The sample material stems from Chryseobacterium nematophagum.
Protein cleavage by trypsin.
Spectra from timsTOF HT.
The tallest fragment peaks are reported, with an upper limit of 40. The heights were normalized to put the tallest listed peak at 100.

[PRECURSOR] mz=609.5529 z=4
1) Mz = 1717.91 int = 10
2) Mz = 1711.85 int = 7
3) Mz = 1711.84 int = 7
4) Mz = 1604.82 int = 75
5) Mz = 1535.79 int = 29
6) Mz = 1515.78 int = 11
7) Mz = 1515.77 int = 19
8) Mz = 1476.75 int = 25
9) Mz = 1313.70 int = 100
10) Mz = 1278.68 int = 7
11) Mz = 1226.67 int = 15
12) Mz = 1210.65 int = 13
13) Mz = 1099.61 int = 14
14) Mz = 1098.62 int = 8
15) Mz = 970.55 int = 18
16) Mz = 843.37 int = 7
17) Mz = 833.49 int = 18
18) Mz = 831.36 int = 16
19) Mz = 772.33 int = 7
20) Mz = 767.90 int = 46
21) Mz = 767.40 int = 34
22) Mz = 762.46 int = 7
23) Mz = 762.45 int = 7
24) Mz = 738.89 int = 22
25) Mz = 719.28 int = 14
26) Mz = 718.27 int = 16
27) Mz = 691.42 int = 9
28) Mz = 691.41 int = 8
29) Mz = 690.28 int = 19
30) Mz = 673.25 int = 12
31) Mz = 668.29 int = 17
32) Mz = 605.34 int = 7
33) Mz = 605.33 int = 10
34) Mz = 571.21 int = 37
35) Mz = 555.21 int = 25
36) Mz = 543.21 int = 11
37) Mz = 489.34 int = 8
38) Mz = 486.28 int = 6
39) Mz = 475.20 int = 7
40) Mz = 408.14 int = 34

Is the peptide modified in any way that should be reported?
No, none.

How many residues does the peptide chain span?
It has 22 residues.

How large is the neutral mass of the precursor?
Result 2434.182 Da; calc: (m/z − 1.00728) × 4.

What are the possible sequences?
YDEYFLAGYSQGAHAAMATLKK
Est. probability: 0.99

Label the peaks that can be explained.
y13 1313.70, y16 1604.82, y15^2 iso1 767.90, b4 571.21, y15^2 767.40, b3 408.14, internal-DEYF 555.21, y14 1476.75, y14^2 738.89, y15-H2O 1515.77, a5 690.28, y9 970.55, y8 833.49, b5 718.27, b6 831.36, y12 1226.67, a4 543.21, y17 1717.91, y12-NH3^2 605.33, y6 691.41, y4 489.34, y11 1098.62, y7 762.45

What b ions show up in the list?
b3, b4, b5 and b6.